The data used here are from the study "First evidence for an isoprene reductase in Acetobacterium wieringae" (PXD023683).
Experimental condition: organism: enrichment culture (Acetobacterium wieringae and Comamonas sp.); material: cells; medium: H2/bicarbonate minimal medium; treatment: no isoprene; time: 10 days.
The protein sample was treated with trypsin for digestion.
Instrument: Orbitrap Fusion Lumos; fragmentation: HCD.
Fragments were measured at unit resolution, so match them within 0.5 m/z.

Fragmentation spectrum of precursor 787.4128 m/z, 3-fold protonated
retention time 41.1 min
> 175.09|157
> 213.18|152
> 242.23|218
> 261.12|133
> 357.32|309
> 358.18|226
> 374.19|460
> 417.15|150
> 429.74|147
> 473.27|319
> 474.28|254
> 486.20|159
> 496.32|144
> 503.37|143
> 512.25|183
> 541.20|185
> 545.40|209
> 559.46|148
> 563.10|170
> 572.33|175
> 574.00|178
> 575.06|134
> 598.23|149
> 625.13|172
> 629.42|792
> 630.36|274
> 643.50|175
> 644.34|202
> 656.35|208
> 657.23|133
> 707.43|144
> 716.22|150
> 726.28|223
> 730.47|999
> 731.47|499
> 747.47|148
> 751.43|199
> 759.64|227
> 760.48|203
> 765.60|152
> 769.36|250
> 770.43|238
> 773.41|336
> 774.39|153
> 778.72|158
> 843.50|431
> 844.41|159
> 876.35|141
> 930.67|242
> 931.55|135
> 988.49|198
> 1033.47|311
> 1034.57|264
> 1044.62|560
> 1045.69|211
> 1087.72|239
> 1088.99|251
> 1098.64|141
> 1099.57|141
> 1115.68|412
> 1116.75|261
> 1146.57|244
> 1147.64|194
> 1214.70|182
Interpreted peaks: y1 = 175.09 | y3 = 374.19 | y4 = 473.27 | y5 = 572.33 | y6 = 629.42 | y7 = 730.47 | y8 = 843.50 | y9 = 930.67 | y10 = 1044.62 | y11 = 1115.68 | y12 = 1214.70 | b2 = 242.23 | b3 = 357.32 | b5 = 545.40 | b6 = 644.34 | b7 = 773.41 | b9 = 1033.47 | b10 = 1146.57 | b13 2+ = 716.22 | b14 2+ = 759.64 | y11-NH3 = 1098.64 | y6 13C = 630.36 | y7 13C = 731.47 | b7 13C = 774.39 | y8 13C = 844.41 | y9 13C = 931.55 | y10 13C = 1045.69 | y11 13C = 1116.75 | b10 13C = 1147.64
Proposed sequence: LQDMGVEPYLVANSLTGVVAQR (99%)
Modified residues: none
Mass error: -1.7 ppm
Intensity explained: 59%
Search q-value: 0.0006
Neutral mass: 2359.217 Da
Residues whose order the peaks leave open: L1-Q2, M4-G5, P8-Y9, A20-Q21